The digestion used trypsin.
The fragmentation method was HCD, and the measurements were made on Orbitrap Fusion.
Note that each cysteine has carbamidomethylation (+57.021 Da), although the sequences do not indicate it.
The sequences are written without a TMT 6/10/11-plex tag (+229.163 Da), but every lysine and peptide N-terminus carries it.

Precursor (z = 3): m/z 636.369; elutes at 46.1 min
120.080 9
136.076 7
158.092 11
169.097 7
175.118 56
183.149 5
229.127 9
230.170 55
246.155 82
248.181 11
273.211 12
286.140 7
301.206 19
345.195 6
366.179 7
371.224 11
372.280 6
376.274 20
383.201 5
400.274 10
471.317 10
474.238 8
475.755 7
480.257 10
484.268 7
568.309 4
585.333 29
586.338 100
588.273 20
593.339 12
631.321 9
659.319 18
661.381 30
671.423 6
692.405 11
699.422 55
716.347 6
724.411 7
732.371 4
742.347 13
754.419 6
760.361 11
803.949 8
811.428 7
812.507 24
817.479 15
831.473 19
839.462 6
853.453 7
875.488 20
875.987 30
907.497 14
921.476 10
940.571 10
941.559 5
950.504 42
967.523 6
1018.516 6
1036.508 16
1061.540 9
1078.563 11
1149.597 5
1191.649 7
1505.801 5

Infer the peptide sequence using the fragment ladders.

For precursor m/z 636.369 and charge 3+: neutral mass 1906.085 Da.

y ions: C-terminus first, starting mass water plus a proton (19.018):
y1 175.118: +156.100 = R
y2 246.155: +71.037 = A
y? 585.333: +339.178 = an open gap
y? 967.523: +382.190 = an open gap
Final y -> MH+: 939.57 = an open gap

b-ion series, N-terminus onward, starting at 1.007 (a proton):
b1 301.206: +300.199 = A with the terminal +229.16
b2 400.274: +99.068 = V
b3 471.317: +71.043 = A
b4 586.338: +115.021 = D
b5 699.422: +113.084 = L/I
b6 812.507: +113.085 = L/I
b7 940.571: +128.064 = Q

So far the sequence reads AVADLLQ<gap 382.190><gap 339.178>AR, with masses in place of the unread parts. I and L are not distinguished.

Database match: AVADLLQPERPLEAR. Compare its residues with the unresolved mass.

382.190 Da is PER, whose residues add up to 382.196.
339.178 Da is PLE, whose residues add up to 339.179.
Peptide mass: 1906.084 Da (calculated).

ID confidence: 0.99
Ion assignments:
  586.34 b4
  246.16 y2
  175.12 y1
  699.42 b5
  230.17 tag ion
  950.50 y8-17
  661.38 y11^2
  585.33 y5
  812.51 b6
  831.47 b13^2
  301.21 b1
  593.34 internal-PERPL
  273.21 a1
  371.22 y6^2
  158.09 y1-17
  1078.56 y9-17
  480.26 internal-PERP
  400.27 b2
  940.57 b7
  471.32 b3
  229.13 y2-17
  803.95 y14^2
  484.27 y8^2
  853.45 y7-17
  1191.65 y10-17
  475.76 y8-17^2
  286.14 internal-VAD
  724.41 y6-17
  754.42 y13^2
  967.52 y8
  372.28 a2
  671.42 a5
  383.20 internal-PER
  568.31 y5-17